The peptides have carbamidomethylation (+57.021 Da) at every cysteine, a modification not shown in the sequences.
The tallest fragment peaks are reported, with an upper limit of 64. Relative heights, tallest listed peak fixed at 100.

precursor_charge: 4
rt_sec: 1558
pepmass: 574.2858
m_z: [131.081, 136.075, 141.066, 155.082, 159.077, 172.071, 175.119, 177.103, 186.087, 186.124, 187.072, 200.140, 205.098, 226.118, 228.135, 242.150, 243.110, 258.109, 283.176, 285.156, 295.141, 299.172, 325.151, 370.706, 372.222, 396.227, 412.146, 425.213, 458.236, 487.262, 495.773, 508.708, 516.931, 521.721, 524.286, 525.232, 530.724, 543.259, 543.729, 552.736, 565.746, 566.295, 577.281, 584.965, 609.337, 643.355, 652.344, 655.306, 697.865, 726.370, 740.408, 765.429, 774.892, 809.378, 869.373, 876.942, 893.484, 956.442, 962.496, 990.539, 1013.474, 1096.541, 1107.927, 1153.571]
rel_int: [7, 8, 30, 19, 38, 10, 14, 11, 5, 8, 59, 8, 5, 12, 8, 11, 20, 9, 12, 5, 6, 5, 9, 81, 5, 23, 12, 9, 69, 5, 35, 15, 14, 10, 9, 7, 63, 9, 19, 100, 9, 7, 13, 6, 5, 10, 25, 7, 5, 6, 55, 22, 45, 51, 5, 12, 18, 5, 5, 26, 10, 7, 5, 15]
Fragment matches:
175.119 y1+ +R
458.236 y4+ +PGE
643.355 y6+ +GK
740.408 y7+ +P
370.706 y7++
1096.541 y11+
1153.571 y12+ +G
577.281 y12++
774.892 y16++
516.931 y16+++
876.942 y18++ +GF
584.965 y18+++
187.072 b2+ +GE
258.109 b3+ +A
1013.474 b11+
285.156 y5-NH3++
412.146 b5-NH3+
525.232 b6-NH3+
159.077 a2+
155.082 internal GP
172.071 internal GN
177.103 internal GF-CO
186.124 internal KG
200.140 internal NI-CO
205.098 internal GF
228.135 internal NI
243.110 internal AGN
283.176 internal GPK
396.227 internal P(ox)GPK
524.286 internal PKGPSG
566.295 internal PGKPGE
Sequence: GEAGNIGFP(ox)GPKGPSGDPGKPGER, 45%; GEAGNIGFPGP(ox)KGPSGDPGKPGER, 40%
Source protein: Collagen alpha-2(I) chain (Col1a2, Q01149); Protein positions: 493-516; Species: Mus musculus

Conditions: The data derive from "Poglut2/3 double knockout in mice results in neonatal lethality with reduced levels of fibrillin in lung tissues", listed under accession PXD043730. The sample analysed here came from Mus musculus. Protease used: trypsin. The measurements used Q Exactive as the mass spectrometer and HCD for fragmentation.